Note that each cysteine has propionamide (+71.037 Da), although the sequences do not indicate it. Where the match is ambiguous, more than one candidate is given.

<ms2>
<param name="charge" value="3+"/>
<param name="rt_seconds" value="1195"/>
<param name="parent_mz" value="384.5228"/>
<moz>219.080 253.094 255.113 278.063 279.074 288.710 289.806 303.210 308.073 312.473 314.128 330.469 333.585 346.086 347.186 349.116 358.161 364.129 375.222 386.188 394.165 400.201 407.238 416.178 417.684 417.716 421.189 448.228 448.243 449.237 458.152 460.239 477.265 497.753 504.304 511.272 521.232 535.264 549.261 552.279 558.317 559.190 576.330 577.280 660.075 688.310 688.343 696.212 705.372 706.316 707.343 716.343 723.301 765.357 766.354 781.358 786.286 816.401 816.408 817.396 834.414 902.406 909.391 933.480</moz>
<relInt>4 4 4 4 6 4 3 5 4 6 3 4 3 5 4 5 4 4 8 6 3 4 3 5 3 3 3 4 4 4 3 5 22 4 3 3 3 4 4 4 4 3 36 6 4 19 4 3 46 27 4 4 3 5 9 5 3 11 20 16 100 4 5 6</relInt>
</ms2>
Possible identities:
  MSVEEVCRK: 99%
Chemical formula: C46H82N14O16S2
Theoretical neutral mass: 1150.5475 Da
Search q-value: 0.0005
Protein's organism: Homo sapiens
Annotation:
- y6, 834.414
- y5, 705.372
- y4, 576.330
- y3, 477.265
- y6-17, 817.396
- y6-18, 816.401
- y7, 933.480
- y2, 303.210
- y3-17, 460.239
- internal VEE, 358.161
- y5-17, 688.343
- b2, 219.080
- y4-18, 558.317
- y6^2, 417.716

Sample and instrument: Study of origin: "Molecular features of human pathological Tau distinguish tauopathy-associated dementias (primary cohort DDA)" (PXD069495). Sample: Homo sapiens. The sample: material: cerebral cortex; clinical group: Alzheimer disease; extract: sarkosyl-insoluble fraction. The proteins underwent trypsin digestion. Which instrument? timsTOF Pro.